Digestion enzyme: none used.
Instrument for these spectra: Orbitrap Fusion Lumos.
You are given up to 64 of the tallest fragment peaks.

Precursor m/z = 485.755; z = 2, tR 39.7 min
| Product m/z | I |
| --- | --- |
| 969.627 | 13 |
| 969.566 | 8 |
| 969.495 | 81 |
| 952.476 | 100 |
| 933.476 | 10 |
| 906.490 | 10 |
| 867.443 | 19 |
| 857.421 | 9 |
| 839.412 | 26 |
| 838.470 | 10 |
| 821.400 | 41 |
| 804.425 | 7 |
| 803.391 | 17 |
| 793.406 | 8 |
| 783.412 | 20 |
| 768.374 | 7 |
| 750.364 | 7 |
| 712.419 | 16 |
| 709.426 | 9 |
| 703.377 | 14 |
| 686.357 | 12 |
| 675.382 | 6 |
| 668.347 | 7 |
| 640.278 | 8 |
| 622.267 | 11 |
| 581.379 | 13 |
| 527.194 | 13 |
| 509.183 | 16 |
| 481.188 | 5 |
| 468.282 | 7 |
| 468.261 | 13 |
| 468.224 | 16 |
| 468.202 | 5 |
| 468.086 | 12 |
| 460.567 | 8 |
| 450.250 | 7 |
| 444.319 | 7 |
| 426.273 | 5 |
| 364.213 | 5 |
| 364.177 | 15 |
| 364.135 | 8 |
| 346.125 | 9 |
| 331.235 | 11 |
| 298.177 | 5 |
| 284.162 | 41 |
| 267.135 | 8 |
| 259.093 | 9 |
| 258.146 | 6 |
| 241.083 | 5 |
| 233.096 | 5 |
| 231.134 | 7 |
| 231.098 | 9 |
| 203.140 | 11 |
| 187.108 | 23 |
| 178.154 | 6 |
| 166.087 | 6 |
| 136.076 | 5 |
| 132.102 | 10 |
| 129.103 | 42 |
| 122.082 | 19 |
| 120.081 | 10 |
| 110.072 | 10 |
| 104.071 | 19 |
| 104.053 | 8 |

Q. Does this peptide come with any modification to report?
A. No modification to report.

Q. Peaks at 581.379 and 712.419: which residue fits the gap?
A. The spacing of 131.040 matches methionine (M), whose residue mass is 131.040.

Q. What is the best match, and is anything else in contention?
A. EEMHIKAI [99%]

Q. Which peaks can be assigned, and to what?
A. 132.102 is y1+, 203.140 is y2+, 331.235 is y3+, 444.319 is y4+, 581.379 is y5+, 712.419 is y6+, 259.093 is b2+, 527.194 is b4+, 640.278 is b5+, 768.374 is b6+, 839.412 is b7+, 241.083 is b2-H2O+, 509.183 is b4-H2O+, 622.267 is b5-H2O+, 750.364 is b6-H2O+, 821.400 is b7-H2O+, 231.098 is a2+, 104.053 is immonium M, 110.072 is immonium H

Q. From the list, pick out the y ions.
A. y1, y2, y3, y4, y5 and y6.

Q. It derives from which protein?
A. Amyloid protein-binding protein 2 (APPBP2, Q92624), residues 449 to 456.